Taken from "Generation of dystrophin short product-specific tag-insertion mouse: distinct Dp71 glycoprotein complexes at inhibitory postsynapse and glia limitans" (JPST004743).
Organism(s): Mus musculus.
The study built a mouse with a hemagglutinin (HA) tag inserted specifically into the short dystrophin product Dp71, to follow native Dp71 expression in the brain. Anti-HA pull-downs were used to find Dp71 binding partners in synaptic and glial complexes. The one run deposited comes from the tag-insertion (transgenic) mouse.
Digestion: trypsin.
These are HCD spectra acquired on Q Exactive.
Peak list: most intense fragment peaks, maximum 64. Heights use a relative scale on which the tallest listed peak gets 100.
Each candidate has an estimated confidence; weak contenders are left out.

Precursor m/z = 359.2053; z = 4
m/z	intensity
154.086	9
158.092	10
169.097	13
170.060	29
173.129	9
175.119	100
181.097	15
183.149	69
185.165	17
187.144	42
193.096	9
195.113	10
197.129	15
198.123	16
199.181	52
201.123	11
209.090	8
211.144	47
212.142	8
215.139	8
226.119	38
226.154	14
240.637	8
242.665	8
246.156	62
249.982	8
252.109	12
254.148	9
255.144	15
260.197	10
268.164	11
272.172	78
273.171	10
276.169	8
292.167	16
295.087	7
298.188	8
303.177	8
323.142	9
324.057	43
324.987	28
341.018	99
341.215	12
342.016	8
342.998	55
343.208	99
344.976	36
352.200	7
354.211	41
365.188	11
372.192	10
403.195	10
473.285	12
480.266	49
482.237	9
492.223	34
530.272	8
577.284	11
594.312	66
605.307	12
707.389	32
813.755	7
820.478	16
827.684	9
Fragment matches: 158.092 -> y1-NH3, 175.119 -> y1, 195.113 -> b3(2+), 240.637 -> y4(2+), 255.144 -> y2-NH3, 272.172 -> y2, 292.167 -> b2, 341.215 -> internal LIN, 343.208 -> y3, 354.211 -> internal KPQ, 372.192 -> b3-NH3, 480.266 -> y4, 577.284 -> y5-NH3, 594.312 -> y5, 707.389 -> y6, 820.478 -> y7
Best candidate: YKPQPLINHAPR, 0.99
Mods: none | Calculated mass: 1432.7939 Da | Error: -1.3 ppm | Source protein: Cyclin-dependent kinase 17 (Cdk17, Q8K0D0) | Residues: 430-441 | Observed mass: 1432.792 Da | Residues the ladder does not order: Y1-K2, Q4-P5